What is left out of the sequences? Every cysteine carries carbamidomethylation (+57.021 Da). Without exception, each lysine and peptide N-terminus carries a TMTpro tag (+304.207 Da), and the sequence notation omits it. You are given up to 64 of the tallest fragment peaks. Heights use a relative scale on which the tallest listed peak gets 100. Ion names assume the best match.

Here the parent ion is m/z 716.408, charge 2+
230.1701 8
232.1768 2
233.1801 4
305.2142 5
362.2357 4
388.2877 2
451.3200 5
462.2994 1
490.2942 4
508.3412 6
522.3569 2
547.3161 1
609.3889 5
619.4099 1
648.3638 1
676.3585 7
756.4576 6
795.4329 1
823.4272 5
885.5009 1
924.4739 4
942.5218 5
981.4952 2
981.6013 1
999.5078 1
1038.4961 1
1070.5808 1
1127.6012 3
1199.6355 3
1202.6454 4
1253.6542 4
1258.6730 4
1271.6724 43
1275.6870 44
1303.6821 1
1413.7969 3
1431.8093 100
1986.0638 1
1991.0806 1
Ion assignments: 451.3200 [y1], 508.3412 [y2], 609.3889 [y3], 756.4576 [y4], 885.5009 [y5], 942.5218 [y6], 1070.5808 [y7], 362.2357 [b1], 490.2942 [b2], 547.3161 [b3], 676.3585 [b4], 823.4272 [b5], 924.4739 [b6], 981.4952 [b7], 462.2994 [a2], 648.3638 [a4], 795.4329 [a5], 1431.8093 [parent], 305.2142 [tag ion]
Call: GQGEFTGK (99%)
Formula: C51[13C]14H104N12[15N]4O19
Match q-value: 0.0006

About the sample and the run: Sample: Python bivittatus. Experimental condition: material: heart ventricle tissue; mixed: pooled feeding timepoints (TMT multiplex). The peptides come from proteins digested with trypsin. Run on Q Exactive HF-X. The software merged each recognised isotope cluster into one peak at charge 1.